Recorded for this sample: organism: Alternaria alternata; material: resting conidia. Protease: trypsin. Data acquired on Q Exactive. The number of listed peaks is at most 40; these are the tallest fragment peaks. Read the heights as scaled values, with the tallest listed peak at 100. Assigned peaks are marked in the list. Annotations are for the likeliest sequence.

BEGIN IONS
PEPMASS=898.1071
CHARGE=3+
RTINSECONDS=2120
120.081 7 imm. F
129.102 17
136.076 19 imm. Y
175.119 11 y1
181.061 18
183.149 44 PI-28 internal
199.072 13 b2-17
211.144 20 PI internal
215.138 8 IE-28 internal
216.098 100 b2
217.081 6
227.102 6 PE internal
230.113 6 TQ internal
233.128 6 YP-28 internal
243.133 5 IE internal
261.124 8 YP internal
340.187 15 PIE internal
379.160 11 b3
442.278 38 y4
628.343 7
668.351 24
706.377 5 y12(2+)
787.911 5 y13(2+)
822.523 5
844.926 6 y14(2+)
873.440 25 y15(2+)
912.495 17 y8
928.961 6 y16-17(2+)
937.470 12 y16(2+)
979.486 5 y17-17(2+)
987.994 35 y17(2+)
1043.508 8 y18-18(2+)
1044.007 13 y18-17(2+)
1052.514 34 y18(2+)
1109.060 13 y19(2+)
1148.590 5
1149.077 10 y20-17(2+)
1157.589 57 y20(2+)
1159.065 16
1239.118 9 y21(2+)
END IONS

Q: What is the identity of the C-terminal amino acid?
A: Arginine, written R.

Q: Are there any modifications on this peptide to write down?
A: No, none.

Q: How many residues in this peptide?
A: 23 residues.

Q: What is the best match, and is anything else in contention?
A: SQYPIETQGNYNQTRPFPEPLGR - 99%

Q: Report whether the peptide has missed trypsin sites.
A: None present.

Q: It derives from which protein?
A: Uncharacterized protein (CC77DRAFT_1038478, A0A177DX72, Alternaria alternata), residues 282 to 304 (shared; other genes: 1).

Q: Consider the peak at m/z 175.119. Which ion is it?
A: The m/z 175.119 peak is y1, meaning the last residue (R), charge 1+.